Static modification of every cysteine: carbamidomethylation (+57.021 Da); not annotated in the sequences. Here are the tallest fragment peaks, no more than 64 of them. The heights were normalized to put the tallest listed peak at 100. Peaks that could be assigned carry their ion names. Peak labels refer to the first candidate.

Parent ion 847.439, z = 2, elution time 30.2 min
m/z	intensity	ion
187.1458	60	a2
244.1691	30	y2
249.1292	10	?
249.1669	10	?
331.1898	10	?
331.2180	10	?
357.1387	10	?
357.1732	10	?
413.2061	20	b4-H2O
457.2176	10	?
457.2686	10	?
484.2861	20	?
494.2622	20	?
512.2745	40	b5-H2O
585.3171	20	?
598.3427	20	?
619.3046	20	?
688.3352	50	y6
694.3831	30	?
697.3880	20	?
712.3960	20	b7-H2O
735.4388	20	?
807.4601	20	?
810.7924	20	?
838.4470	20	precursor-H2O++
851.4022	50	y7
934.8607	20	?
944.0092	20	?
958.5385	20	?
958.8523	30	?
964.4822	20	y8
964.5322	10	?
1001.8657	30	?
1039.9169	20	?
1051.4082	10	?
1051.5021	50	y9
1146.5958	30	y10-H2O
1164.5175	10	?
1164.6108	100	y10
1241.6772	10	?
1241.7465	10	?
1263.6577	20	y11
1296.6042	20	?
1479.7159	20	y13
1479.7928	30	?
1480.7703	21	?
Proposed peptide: TIDTVLSLYPEMSPK
Chance of being right: 99%
Could also be: none close
PTMs: none; Theoretical neutral mass: 1692.8644 Da; Cleavages seen: 8 of 14; Order taken from the database: T1-I2, D3-T4, P10-S13, P14-K15

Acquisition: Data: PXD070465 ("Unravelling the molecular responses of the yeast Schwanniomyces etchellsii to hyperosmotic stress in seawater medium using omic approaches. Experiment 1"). Cells lysed, protein cleaned on 1D SDS-PAGE gel, trypsin digestion; nanoLC C18, 45 min gradient, TripleTOF 6600plus in SWATH mode, spectral library from gel slices. Recorded for this sample: organism: Schwanniomyces etchellsii; strain: CECT 11406; material: yeast cells. Protease for the digest: trypsin. Mass spectrometer used: TripleTOF 6600+.